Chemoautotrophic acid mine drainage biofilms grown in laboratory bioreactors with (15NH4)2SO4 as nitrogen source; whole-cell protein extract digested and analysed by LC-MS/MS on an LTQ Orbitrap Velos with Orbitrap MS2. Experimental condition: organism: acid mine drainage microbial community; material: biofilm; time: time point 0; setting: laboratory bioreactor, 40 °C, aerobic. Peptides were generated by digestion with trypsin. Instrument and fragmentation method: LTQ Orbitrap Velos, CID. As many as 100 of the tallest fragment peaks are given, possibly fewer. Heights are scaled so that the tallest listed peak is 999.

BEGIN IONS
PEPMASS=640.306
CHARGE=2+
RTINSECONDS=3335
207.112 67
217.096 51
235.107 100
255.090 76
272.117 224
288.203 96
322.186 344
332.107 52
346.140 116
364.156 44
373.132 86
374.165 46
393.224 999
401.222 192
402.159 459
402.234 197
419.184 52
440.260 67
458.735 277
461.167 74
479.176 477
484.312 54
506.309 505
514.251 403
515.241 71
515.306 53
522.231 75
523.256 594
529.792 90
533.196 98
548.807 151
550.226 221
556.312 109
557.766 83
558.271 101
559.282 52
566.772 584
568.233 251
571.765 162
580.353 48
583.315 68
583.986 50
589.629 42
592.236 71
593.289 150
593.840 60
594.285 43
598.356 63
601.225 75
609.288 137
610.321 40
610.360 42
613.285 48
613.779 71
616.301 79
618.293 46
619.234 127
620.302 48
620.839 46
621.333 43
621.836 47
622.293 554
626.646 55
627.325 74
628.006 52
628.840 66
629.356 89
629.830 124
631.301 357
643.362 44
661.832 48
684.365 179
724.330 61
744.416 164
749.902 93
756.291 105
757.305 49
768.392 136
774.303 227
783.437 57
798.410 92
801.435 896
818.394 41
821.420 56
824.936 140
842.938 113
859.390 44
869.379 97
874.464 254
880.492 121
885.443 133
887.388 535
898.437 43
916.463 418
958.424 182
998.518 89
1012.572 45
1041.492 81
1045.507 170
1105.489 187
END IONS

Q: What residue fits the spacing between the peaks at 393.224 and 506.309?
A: The gap is 113.085, which matches leucine or isoleucine (L/I), residue mass 113.084.

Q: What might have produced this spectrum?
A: FSEDGTHIAFR
Match probability: 99%

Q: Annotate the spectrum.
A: 207.112 is a_2 | 217.096 is b_2-H2O | 235.107 is b_2 | 322.186 is y_2 | 332.107 is internal-SED | 346.140 is b_3-H2O | 393.224 is y_3 | 401.222 is y_7^2+ | 458.735 is y_8^2+ | 461.167 is b_4-H2O | 479.176 is b_4 | 506.309 is y_4 | 514.251 is y_9-H2O^2+ | 523.256 is y_9^2+ | 557.766 is y_10-H2O^2+ | 558.271 is y_10-H2O^2+ isotope | 566.772 is y_10^2+ | 619.234 is b_6-H2O | 631.301 is precursor-H2O^2+ | 643.362 is y_5 | 744.416 is y_6 | 756.291 is b_7-H2O | 774.303 is b_7 | 801.435 is y_7 | 859.390 is a_8 | 869.379 is b_8-H2O | 887.388 is b_8 | 916.463 is y_8 | 958.424 is b_9 | 1045.507 is y_9 | 1105.489 is b_10

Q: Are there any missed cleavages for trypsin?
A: None present.

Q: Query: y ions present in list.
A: y2, y3, y4, y5, y6, y7, y8, y9 and y10.

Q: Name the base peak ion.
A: Identity of m/z 393.224: y_3 - the last 3 residues (AFR), charge 1+.